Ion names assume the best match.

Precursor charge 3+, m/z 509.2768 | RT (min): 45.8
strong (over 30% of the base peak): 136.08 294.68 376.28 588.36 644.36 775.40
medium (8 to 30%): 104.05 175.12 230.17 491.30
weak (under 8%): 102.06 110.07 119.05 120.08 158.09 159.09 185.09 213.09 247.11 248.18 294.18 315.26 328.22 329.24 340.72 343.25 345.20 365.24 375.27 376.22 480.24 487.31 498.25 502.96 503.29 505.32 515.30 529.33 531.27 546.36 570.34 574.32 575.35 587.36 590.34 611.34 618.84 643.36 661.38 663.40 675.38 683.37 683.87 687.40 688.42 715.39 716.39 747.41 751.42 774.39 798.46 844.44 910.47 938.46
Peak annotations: y1 +K(tmt) at 376.28, y2 +D at 491.30, y3 +P at 588.36, y3++ at 294.68, y4 +Y at 751.42, b1 +(tmt)-L at 343.25, b2 +W at 529.33, b3 +D at 644.36, b4 +M at 775.40, b5 +Y at 938.46, y3-H2O at 570.34, a1 at 315.26, a4 at 747.41, a5 at 910.47, int. PD-CO at 185.09, int. PD at 213.09, Imm-M at 104.05, Imm-Y at 136.08, Imm-W at 159.09, tag ion at 230.17
Top hit: (tmt)-LWDMYPDK(tmt)
Estimated confidence: very strong
Molecular formula: C66[13C]8H110N12[15N]2O18S; Backbone bonds with an ion: 7 of 7; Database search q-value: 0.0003; Taxon: Oceanidesulfovibrio marinus; Observed mass: 1524.809 Da; Order not shown by the fragments: none

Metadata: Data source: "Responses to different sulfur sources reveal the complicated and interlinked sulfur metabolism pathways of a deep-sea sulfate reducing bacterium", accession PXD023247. Derived from Oceanidesulfovibrio marinus. Conditions of this sample: run type: fraction series; strain: CS1; material: cells. The digest was prepared with trypsin. Recorded with HCD fragmentation (instrument: Q Exactive Plus).